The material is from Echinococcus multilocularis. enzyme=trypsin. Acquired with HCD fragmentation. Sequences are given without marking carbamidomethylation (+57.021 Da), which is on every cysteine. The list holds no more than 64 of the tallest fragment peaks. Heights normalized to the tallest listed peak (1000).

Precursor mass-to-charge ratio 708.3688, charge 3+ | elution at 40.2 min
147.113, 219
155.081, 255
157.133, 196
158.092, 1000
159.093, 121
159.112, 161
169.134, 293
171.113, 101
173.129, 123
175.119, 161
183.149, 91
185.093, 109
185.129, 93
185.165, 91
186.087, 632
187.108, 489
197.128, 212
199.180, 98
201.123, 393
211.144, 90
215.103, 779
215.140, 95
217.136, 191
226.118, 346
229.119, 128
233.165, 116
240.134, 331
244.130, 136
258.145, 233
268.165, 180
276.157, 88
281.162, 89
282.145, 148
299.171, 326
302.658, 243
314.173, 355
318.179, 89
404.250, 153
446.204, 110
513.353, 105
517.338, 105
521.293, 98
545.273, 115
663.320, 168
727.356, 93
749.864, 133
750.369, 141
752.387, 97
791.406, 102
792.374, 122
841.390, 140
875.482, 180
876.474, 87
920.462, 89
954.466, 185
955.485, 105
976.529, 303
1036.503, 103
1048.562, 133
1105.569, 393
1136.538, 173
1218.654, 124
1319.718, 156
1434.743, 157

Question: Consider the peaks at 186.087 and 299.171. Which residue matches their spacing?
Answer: The difference is 113.084, which corresponds to leucine or isoleucine (L/I), residue mass 113.084.

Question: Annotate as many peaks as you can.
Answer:
y1 +K 147.113
y2 +E 276.157
y3 +K 404.250
y4 +L 517.338
y7 +TEQ 875.482
y8 +T 976.529
y9 +E 1105.569
y10 +L 1218.654
y11 +T 1319.718
y12 +D 1434.743
y13++ +F 791.406
b2 +NA 186.087
b3 +L 299.171
y2-H2O 258.145
b3-H2O 281.162
b3-NH3 282.145
a2 158.092
GSV-H2O internal 226.118
GSV internal 244.130
a2 13C 159.093

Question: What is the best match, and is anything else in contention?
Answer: NALGSVFDTLETTEQLKEK
P(correct): 99%

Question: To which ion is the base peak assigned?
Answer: m/z 158.092 is assigned as a2, that is, the first 2 residues (NA), charge 1+, minus CO.

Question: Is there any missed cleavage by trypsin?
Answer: Total missed: 1 (after K17).

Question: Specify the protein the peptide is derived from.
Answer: Ankyrin: unc (EmuJ_001107000, A0A068YJ55), residues 1139 to 1157.

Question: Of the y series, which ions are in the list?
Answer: y1, y2, y3, y4, y7, y8, y9, y10, y11, y12 and y13.